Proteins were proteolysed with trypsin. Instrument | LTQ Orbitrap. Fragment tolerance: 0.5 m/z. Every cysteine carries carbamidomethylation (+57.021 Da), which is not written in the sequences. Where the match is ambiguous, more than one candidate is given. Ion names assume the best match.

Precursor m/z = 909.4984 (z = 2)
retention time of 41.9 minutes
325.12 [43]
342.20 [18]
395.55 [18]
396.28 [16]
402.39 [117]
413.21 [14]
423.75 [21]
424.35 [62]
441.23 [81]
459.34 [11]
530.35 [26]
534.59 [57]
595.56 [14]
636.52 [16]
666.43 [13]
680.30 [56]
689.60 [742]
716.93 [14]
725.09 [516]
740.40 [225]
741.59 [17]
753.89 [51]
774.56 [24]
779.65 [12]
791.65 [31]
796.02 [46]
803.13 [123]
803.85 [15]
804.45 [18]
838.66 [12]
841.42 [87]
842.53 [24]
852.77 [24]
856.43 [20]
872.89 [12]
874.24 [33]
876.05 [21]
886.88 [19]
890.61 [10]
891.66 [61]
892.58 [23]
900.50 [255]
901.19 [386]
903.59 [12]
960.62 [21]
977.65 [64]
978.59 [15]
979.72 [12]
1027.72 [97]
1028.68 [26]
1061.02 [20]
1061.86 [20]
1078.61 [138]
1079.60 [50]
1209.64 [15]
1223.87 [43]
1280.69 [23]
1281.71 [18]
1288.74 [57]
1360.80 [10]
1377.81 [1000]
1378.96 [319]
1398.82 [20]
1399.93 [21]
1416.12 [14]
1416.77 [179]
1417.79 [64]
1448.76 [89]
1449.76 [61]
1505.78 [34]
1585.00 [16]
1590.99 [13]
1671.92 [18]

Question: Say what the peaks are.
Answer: 1377.81 is y13, 689.60 is y13++, 725.09 is y14++, 1378.96 is y13 13C, 900.50 is p-H2O++, 740.40 is y7, 1416.77 is b14, 1078.61 is b11, 803.13 is y16++, 402.39 is y4, 1027.72 is y9, 1448.76 is y14, 841.42 is y8, 441.23 is b5, 1417.79 is b14 13C, 977.65 is b10, 424.35 is b5-NH3, 1449.76 is y14 13C, 1288.74 is b13, 1079.60 is b11 13C, 1223.87 is y11, 791.65 is b9, 1028.68 is y9 13C, 530.35 is y5, 842.53 is y8 13C, 1280.69 is y12, 1399.93 is b14-NH3, 960.62 is b10-NH3, 1398.82 is b14-H2O, 1281.71 is y12 13C, 741.59 is y7 13C, 978.59 is b10 13C

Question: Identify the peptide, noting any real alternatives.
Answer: VNGVAPGPVWTPIQPASK 0.99

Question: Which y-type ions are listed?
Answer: y4, y5, y7, y8, y9, y11, y12, y13, y14 and y16.

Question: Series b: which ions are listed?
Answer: b5, b9, b10, b11, b13 and b14.

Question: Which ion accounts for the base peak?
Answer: The peak at m/z 1377.81 is assigned to y13, which represents the last 13 residues (PGPVWTPIQPASK), charge 1+.

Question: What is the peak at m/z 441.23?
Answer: At m/z 441.23: b5, corresponding to the first 5 residues (VNGVA), charge 1+.